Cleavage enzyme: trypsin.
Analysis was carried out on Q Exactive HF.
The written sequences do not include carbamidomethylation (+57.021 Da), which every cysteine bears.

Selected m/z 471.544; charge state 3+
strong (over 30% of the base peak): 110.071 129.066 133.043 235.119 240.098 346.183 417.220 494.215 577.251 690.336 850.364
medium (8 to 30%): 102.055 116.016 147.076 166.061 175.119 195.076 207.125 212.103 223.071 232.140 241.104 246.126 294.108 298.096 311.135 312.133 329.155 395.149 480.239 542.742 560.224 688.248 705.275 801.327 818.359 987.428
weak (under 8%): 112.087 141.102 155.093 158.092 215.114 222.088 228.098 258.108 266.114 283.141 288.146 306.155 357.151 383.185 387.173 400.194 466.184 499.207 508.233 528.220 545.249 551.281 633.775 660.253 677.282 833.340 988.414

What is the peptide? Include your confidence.
EQAPHCICANGR (secure, 99%)

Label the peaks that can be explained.
240.098	b2-H2O
417.220	y4
577.251	y5
850.364	y7
235.119	PH internal
133.043	Imm-C(cam)
346.183	y3
110.071	Imm-H
494.215	y8^2
690.336	y6
311.135	b3-H2O
102.055	a1
542.742	y9^2
232.140	y2
560.224	y5-NH3
298.096	HC internal
705.275	b6-H2O
818.359	b7-H2O
987.428	y8
395.149	PHC internal
175.119	y1
329.155	y3-NH3
207.125	PH-CO internal
258.108	b2
545.249	b5-H2O
215.114	y2-NH3
158.092	y1-NH3
400.194	y4-NH3
306.155	APH internal
508.233	PHCI internal
466.184	APHC internal
633.775	y11-NH3^2
833.340	y7-NH3
112.087	Imm-R-NH3